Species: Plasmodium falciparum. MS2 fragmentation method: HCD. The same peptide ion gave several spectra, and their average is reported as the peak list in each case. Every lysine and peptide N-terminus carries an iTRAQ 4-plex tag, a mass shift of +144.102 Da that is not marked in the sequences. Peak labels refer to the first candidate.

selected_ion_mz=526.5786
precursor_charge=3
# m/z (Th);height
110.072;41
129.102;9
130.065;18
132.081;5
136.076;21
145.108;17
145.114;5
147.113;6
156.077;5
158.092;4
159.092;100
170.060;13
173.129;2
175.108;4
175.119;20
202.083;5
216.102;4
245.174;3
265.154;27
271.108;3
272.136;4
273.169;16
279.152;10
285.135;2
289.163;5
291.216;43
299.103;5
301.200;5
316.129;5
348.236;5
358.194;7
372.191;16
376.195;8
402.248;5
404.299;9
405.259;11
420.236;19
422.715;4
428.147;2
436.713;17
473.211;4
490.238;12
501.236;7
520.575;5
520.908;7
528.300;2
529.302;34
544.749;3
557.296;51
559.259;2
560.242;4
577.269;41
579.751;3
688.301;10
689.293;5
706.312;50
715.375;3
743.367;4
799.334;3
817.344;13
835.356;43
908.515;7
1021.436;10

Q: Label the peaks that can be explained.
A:
- y1, 175.119
- y2, 289.163
- y3, 376.195
- y4, 490.238
- y5, 577.269
- y6, 706.312
- y7, 835.356
- y8, 1021.436
- y9++, 579.751
- b1, 273.169
- b2, 420.236
- b3, 557.296
- b3++, 279.152
- b4++, 372.191
- b5++, 436.713
- b6++, 501.236
- b7++, 544.749
- y1-NH3, 158.092
- y2-NH3, 272.136
- y4-NH3, 473.211
- y5-H2O, 559.259
- y5-NH3, 560.242
- y6-H2O, 688.301
- y7-H2O, 817.344
- a1, 245.174
- a3, 529.302
- precursor-H2O+++, 520.575
- precursor-NH3+++, 520.908
- internal-SN, 202.083
- internal-FH, 285.135
- internal-WE, 316.129
- imm H, 110.072
- imm W, 159.092
- intact tag, 145.108
- y6-H2O isotope, 689.293

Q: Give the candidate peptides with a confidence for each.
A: QFHWEESNSNR (99%)

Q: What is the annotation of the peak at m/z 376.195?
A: The peak at m/z 376.195 belongs to y3, i.e. the last 3 residues (SNR), charge 1+.

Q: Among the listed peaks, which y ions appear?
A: y1, y2, y3, y4, y5, y6, y7, y8 and y9.

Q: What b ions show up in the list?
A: b1, b2, b3, b4, b5, b6 and b7.